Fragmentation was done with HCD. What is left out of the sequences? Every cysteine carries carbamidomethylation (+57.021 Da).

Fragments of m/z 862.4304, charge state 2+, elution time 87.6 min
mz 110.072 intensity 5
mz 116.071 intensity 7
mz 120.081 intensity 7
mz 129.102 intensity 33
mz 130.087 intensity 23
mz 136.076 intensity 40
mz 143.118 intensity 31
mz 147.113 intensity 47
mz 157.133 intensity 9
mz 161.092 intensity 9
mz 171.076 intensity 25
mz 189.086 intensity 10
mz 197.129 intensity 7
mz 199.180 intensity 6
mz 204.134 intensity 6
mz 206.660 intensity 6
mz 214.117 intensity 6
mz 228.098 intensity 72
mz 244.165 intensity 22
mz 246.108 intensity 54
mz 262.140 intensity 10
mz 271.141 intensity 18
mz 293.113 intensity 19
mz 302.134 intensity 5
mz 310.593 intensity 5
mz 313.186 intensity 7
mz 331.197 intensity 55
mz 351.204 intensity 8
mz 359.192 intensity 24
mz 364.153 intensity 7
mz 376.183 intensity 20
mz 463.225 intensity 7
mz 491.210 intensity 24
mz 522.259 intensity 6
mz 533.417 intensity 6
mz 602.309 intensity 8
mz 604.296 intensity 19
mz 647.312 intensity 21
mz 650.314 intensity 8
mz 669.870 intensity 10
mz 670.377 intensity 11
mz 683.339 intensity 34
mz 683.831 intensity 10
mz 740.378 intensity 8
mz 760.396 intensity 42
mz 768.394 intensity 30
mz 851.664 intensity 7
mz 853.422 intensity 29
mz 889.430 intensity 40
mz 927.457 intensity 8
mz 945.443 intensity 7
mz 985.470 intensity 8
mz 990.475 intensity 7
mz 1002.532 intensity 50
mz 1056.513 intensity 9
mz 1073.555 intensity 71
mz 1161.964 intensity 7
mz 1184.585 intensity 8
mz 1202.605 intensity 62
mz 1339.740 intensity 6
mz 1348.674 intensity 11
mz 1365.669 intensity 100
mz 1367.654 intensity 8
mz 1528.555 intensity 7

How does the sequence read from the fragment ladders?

A precursor at m/z 862.4304 with charge 2+ means a neutral mass of 1722.846 Da.

From a start of water plus a proton (19.018), the y ions read from the C-terminal end:
y1 147.113: +128.095 = K
y2 262.140: +115.027 = D
y3 376.183: +114.043 = N
y4 491.210: +115.027 = D
y5 647.312: +156.102 = R
y6 760.396: +113.084 = L/I
y7 889.430: +129.034 = E
y8 1002.532: +113.102 = L/I
y9 1073.555: +71.023 = A
y10 1202.605: +129.050 = E
y11 1365.669: +163.064 = Y
What is left from the last y ion to MH+: 358.18 = a gap of unknown composition

b ions: N-terminus first, starting mass one proton (1.007):
b2 189.086: +188.079 = a mass that would fit G + M, or S + T
b3 246.108: +57.022 = G
b4 359.192: +113.084 = L/I
b5 522.259: +163.067 = Y
b(n) 1348.674: +826.415 = a gap of unknown composition
Gap from the last b ion to MH+ - H2O: 357.17 = a gap of unknown composition

So far the sequence reads <gap 188.079>GLYEALELRDNDK, with masses in place of the unread parts. Leu and Ile weigh the same, so both are written L.

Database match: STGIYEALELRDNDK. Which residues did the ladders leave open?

188.079 = ST (calculated 188.080)
Peptide mass: 1722.842 Da (calculated).

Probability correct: 99%
Interpreted peaks:
1365.67  y11
228.10  b3-H2O
1073.56  y9
1202.61  y10
331.20  a4
246.11  b3
1002.53  y8
147.11  y1
760.40  y6
136.08  imm(Y)
889.43  y7
683.34  y11^2+
129.10  y1-H2O
768.39  y13^2+
853.42  parent-H2O^2+
171.08  b2-H2O
359.19  b4
491.21  y4
130.09  y1-NH3
647.31  y5
376.18  y3
293.11  internal YE
1348.67  b12
189.09  b2
262.14  y2
161.09  a2
1184.59  y10-H2O
364.15  internal YEA
522.26  b5